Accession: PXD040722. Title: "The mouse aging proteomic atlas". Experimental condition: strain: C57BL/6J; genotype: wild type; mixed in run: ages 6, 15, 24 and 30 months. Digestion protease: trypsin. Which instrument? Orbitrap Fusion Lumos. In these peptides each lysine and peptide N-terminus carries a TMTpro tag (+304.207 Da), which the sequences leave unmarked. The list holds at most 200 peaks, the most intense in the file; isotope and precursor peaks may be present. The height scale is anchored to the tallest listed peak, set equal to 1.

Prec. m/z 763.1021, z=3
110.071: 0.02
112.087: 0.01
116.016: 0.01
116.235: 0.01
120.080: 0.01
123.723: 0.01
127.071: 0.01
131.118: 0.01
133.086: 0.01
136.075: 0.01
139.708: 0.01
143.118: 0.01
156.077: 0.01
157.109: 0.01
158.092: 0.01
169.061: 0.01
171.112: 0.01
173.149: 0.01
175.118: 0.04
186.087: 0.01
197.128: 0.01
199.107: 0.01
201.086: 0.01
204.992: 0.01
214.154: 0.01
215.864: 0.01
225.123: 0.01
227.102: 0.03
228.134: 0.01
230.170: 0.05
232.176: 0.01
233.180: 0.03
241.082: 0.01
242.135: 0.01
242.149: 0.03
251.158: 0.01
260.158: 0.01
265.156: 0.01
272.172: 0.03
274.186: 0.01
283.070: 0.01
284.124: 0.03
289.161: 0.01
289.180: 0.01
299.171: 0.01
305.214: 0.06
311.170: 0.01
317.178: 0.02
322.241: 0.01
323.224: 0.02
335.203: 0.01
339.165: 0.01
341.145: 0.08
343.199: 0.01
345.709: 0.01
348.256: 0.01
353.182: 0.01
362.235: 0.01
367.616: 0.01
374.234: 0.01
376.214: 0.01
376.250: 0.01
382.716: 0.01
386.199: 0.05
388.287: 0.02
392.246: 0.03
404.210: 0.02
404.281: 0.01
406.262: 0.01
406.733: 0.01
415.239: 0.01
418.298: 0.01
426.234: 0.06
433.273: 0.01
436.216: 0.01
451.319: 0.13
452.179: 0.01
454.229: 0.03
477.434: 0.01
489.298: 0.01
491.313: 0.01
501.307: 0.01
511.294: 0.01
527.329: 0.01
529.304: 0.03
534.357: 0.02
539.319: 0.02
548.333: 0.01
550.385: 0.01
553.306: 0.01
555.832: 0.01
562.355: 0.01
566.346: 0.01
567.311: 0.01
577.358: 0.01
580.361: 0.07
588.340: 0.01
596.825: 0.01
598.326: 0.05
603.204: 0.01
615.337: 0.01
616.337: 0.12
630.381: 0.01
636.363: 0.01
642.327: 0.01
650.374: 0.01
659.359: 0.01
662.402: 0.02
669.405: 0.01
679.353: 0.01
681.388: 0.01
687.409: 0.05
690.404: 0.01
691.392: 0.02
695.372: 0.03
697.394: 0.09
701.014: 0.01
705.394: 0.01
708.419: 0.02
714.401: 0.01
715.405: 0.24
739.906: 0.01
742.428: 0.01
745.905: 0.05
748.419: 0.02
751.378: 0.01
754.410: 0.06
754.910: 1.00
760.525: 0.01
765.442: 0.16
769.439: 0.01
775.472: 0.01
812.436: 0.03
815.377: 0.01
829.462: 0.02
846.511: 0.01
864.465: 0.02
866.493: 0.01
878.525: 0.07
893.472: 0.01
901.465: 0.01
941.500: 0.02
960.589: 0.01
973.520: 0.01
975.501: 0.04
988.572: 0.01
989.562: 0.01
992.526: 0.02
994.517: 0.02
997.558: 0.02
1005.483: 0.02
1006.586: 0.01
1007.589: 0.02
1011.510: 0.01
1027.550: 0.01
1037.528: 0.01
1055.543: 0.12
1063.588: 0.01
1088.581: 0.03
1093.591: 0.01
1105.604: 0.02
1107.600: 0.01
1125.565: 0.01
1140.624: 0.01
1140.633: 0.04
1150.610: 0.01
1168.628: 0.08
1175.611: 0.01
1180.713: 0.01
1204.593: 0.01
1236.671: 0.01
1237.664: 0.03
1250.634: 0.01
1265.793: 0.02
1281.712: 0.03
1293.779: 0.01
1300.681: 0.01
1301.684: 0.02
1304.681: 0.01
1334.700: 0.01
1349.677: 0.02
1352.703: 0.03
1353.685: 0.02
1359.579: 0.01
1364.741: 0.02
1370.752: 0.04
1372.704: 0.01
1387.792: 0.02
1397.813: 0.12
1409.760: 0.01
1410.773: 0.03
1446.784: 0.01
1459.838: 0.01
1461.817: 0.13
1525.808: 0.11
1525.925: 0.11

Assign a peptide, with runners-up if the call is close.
{"SHSVPEGGLLQIGQEK": 0.99}

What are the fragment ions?
110.071 [imm H] | 228.134 [internal GGL] | 265.156 [b2++] | 284.124 [internal PEG] | 299.171 [internal QIG] | 305.214 [intact tag] | 341.145 [internal PEGG] | 345.709 [y3-H2O++] | 392.246 [b1+] | 406.733 [b5++] | 451.319 [y1+] | 454.229 [internal PEGGL] | 501.307 [a2+] | 511.294 [b2-H2O+] | 529.304 [b2+] | 562.355 [y2-H2O+] | 567.311 [internal PEGGLL] | 580.361 [y2+] | 588.340 [a3+] | 598.326 [b3-H2O+] | 616.337 [b3+] | 687.409 [a4+] | 690.404 [y3-H2O+] | 691.392 [y3-NH3+] | 697.394 [b4-H2O+] | 705.394 [b11++] | 708.419 [y3+] | 715.405 [b4+] | 748.419 [y4-NH3+] | 765.442 [y4+] | 878.525 [y5+] | 941.500 [b6+] | 988.572 [y6-H2O+] | 989.562 [y6-NH3+] | 1006.586 [y6+] | 1027.550 [a8+] | 1037.528 [b8-H2O+] | 1055.543 [b8+] | 1140.633 [a9+] | 1150.610 [b9-H2O+] | 1168.628 [b9+] | 1281.712 [b10+] | 1409.760 [b11+]

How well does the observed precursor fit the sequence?
The calculated m/z comes out at 763.1016, for an error of +0.7 ppm.